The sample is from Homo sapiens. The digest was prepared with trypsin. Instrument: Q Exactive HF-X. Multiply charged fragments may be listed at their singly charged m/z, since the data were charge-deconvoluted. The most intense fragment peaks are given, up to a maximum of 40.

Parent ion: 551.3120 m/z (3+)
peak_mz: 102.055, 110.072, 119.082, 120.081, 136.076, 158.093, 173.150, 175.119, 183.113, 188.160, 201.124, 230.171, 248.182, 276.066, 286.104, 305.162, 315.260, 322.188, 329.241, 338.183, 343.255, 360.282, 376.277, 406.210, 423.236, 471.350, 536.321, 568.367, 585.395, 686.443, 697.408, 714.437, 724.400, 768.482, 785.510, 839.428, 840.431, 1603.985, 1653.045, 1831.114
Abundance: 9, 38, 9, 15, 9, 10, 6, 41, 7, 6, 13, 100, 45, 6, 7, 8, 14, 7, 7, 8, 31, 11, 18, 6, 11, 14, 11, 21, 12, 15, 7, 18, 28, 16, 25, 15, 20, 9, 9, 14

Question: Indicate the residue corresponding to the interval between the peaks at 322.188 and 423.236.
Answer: Peak-to-peak difference 101.048; matches threonine (T), residue mass 101.048.

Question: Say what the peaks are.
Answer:
m/z 175.119: y1
m/z 322.188: y2
m/z 423.236: y3
m/z 536.321: y4
m/z 724.400: y6
m/z 839.428: y7
m/z 471.350: b2
m/z 585.395: b3
m/z 714.437: b4
m/z 158.093: y1-NH3
m/z 305.162: y2-NH3
m/z 406.210: y3-NH3
m/z 568.367: b3-NH3
m/z 697.408: b4-NH3
m/z 686.443: a4
m/z 102.055: Imm-E
m/z 120.081: Imm-F
m/z 230.171: intact tag

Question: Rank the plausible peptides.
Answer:
* IK[+229.1629]NEVDSTLTFR (high)

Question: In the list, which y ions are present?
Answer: y1, y2, y3, y4, y6 and y7.

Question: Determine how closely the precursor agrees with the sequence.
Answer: By calculation the m/z is 551.3121, which means an error of -0.1 ppm.

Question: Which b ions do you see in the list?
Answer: b2, b3 and b4.